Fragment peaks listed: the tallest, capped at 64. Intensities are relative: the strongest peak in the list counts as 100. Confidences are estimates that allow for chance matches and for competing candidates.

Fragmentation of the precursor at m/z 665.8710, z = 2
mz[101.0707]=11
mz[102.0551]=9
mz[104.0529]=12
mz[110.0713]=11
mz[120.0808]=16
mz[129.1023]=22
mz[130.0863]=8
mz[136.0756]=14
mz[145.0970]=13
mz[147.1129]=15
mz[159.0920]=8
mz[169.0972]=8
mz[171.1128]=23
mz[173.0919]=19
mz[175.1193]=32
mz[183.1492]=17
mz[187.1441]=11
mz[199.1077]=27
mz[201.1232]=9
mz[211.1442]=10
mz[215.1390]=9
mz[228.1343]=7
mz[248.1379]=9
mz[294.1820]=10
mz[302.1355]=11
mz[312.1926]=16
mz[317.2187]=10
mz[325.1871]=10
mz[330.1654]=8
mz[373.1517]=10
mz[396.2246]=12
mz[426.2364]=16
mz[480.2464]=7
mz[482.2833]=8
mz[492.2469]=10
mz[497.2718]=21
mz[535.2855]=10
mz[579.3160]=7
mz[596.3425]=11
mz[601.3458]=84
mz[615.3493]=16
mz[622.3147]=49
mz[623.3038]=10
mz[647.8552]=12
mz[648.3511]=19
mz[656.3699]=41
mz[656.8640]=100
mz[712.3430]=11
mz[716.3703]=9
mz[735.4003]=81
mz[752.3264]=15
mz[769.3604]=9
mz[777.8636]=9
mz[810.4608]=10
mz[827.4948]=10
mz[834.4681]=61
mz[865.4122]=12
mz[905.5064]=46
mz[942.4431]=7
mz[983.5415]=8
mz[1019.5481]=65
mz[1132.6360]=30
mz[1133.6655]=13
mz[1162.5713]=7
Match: TPLNAVISATTSR - very high, 99%
Chemical formula: C56H99N17O20
Theoretical neutral mass: 1329.7252 Da
Residues whose order the peaks leave open: A9-S12
Ion assignments: 145.0970 internal AT-CO, 171.1128 a2, 173.0919 internal AT, 175.1193 y1, 183.1492 internal PL-CO, 199.1077 b2, 201.1232 internal IS, 211.1442 internal PL, 228.1343 internal LN, 294.1820 b3-H2O, 312.1926 b3, 325.1871 internal PLN, 396.2246 internal PLNA, 426.2364 b4, 480.2464 b5-NH3, 497.2718 b5, 535.2855 y5, 579.3160 b6-NH3, 596.3425 b6, 615.3493 y12 2+, 622.3147 y6, 656.8640 precursor-H2O 2+, 735.4003 y7, 834.4681 y8, 905.5064 y9, 1019.5481 y10, 1132.6360 y11

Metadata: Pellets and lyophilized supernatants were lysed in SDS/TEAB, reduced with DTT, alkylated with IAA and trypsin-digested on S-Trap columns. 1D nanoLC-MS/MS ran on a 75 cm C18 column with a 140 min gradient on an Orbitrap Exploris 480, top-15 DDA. Digestion protease: trypsin. Precursors were fragmented using HCD; instrument: Orbitrap Exploris 480.